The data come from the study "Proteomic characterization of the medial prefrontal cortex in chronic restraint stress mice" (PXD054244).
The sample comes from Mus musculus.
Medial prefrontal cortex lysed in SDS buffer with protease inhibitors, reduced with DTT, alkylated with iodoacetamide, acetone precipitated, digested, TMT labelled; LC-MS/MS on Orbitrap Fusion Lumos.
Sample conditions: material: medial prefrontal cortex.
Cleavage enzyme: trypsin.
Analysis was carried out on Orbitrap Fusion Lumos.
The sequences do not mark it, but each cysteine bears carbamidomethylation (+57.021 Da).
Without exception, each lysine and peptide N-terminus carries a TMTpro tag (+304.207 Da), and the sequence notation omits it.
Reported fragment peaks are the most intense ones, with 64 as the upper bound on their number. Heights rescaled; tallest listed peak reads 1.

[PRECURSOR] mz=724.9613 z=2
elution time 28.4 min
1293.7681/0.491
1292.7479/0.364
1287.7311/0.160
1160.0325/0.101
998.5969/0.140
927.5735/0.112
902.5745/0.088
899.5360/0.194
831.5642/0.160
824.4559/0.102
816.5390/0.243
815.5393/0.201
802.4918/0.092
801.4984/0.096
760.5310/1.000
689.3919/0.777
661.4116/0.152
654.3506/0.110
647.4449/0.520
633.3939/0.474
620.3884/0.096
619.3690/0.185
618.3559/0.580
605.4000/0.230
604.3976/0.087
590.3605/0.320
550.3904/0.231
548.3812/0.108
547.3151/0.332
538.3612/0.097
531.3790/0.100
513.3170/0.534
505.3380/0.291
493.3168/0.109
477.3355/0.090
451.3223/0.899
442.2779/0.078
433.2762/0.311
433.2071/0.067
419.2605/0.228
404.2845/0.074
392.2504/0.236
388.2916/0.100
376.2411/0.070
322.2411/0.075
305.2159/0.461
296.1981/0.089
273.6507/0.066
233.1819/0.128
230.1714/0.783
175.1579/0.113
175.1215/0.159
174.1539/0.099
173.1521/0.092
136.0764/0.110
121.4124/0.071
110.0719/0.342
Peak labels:
  305.22 intact tag
  433.28 b1
  451.32 y1
  547.32 b2
  550.39 y2
  590.36 a3
  618.36 b3
  689.39 b4
  760.53 y4
  831.56 y5
  899.54 b6
  998.60 b7
First choice: QNAAPLVK
P(correct): 99%
Modifications: only the fixed ones; Elemental formula: C53[13C]14H115N13[15N]4O17; Calculated mass: 1447.9008 Da; Error: +5.0 ppm; Explained intensity: 40%; Cleavages seen: 6 of 7; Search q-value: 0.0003; Organism: Mus musculus; Precursor neutral mass: 1447.908 Da; Residues whose order the peaks leave open: P5-L6